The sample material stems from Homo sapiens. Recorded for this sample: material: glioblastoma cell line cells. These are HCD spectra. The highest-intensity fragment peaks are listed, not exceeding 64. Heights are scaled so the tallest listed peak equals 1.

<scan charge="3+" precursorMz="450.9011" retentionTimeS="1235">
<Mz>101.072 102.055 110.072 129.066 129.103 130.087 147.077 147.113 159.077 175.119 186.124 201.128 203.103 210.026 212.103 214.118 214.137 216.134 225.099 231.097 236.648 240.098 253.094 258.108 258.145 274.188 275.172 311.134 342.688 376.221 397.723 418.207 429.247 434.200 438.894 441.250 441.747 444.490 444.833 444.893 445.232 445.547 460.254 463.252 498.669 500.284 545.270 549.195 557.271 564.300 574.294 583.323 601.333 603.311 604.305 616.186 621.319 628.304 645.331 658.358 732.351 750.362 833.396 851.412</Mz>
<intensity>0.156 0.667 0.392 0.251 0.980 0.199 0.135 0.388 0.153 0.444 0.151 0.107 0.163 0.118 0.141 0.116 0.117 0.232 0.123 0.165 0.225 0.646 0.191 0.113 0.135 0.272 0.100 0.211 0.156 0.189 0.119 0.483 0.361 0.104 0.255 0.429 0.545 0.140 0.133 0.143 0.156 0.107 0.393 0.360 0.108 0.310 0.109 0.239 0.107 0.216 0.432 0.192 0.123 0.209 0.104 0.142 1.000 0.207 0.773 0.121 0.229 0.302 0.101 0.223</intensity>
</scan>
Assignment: SKNVATEGTSTQK
How sure: high
PTMs: none
Molecular formula: C54H95N17O23
Calculated monoisotopic mass: 1349.6787 Da
Share of listed intensity explained: 42%
Backbone bonds with an ion: 10 of 12
From protein: ATP-dependent RNA helicase DDX24 (DDX24, Q9GZR7)
Position in protein: 104-116
Organism: Homo sapiens
Measured neutral mass: 1349.681 Da
Residues whose order the peaks leave open: S1-K2, N3-V4
Labelled peaks:
101.072 Q immonium
102.055 E immonium
129.103 y1-H2O+
130.087 y1-NH3+
147.113 y1+
216.134 b2+
258.145 y2-NH3+
275.172 y2+
376.221 y3+
429.247 b4+
444.893 precursor-H2O+++
445.232 precursor-H2O+++ M+1
463.252 y4+
500.284 b5+
564.300 y5+
583.323 b6-H2O+
601.333 b6+
603.311 y6-H2O+
621.319 y6+
732.351 y7-H2O+
750.362 y7+
833.396 y8-H2O+
851.412 y8+